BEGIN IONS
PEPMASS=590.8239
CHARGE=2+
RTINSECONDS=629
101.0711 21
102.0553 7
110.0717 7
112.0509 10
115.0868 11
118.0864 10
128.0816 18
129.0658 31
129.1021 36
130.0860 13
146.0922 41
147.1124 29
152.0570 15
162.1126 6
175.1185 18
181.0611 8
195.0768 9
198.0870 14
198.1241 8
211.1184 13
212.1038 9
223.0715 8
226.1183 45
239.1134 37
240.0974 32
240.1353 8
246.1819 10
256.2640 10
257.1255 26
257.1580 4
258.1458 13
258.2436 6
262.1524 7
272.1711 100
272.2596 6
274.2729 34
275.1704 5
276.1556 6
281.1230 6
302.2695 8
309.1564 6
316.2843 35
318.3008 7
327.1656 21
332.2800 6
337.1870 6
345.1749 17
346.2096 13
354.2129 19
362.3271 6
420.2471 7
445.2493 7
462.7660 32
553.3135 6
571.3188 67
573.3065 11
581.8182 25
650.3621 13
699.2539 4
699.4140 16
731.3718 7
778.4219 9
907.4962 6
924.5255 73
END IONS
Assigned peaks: {"y1 +K": 147.11, "y2 +Q": 275.17, "y3 +A": 346.21, "y5 +PQ": 571.32, "y6 +K": 699.41, "y8 +PQ": 924.53, "y8^2": 462.77, "b2 +QQ": 257.13, "y1-H2O": 129.10, "y1-NH3": 130.09, "y2-H2O": 257.16, "y2-NH3": 258.15, "y8-NH3": 907.50, "b2-H2O": 239.11, "b2-NH3": 240.10, "a1": 101.07, "precursor-H2O^2": 581.82, "internal PQK": 354.21, "internal PQKPQA": 650.36}
Likeliest peptide: QQPQKPQAQK (confidence 99%)
Modified residues: none | Formula: C50H85N17O16 | Precursor mass error: -2.3 ppm | Backbone bonds with an ion: 6 of 9 | Protein: Protein RRP5 homolog (PDCD11, Q14690)

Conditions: Material from Homo sapiens was analysed. Recorded for this sample: run type: fraction series; strain: MHCC97H; material: cells; health: hepatocellular carcinoma; method: Q Exactive, data-dependent LC-MS/MS. MS2 fragmentation method: HCD.